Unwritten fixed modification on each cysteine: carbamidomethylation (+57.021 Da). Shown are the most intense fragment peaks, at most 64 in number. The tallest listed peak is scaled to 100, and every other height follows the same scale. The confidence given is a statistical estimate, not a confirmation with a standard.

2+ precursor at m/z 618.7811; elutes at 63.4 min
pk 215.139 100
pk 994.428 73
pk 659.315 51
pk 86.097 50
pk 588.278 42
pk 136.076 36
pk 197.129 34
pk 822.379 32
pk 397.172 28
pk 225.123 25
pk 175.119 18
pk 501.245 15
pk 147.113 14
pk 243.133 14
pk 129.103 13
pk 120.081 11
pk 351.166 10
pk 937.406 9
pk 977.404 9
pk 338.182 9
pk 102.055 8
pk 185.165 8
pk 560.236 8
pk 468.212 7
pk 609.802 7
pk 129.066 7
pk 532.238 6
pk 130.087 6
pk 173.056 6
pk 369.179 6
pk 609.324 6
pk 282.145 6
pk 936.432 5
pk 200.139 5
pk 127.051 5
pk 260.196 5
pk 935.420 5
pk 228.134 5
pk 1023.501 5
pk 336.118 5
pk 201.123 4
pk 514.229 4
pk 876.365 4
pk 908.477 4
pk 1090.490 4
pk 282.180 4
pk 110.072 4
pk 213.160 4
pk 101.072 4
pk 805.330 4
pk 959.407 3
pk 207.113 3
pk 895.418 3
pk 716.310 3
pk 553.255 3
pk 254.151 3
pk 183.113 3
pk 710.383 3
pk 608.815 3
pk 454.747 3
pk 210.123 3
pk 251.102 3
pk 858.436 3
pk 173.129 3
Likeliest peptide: EIGDYASYYR
P(correct): 99%
Chemical formula: C56H77N13O19; Calculated mass: 1235.5459 Da; Mass error: +1.4 ppm; Matched intensity: 69%; Cleavages seen: 8 of 9; Source protein: 26S proteasome non-ATPase regulatory subunit 13 (WBGene00112274, A0A2A6B9J5); Residues: 179-188; Organism: Pristionchus pacificus; Stretches of unproven order: E1-I2
Fragment annotation: Imm-L/I = 86.10 | a1 = 102.06 | Imm-Y = 136.08 | internal GD = 173.06 | y1 = 175.12 | a2 = 215.14 | b2-H2O = 225.12 | b2 = 243.13 | internal SY = 251.10 | b3-H2O = 282.15 | internal GDY = 336.12 | y2 = 338.18 | b4-H2O = 397.17 | y3 = 501.25 | b5-H2O = 560.24 | y4 = 588.28 | y5 = 659.32 | y6 = 822.38 | y7 = 937.41 | y8-NH3 = 977.40 | y8 = 994.43 | y9-NH3 = 1090.49

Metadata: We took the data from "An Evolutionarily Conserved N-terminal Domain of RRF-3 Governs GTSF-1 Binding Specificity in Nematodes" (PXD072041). Species listed for the study: Caenorhabditis briggsae and Pristionchus pacificus. Experimental condition: material: whole animals (gravid adults); genotype: wild type; treatment: IgG control (rabbit IgG); time: adult; extract: immunoprecipitation. The protease here was trypsin. MS instrument: Q Exactive Plus | fragmentation: HCD.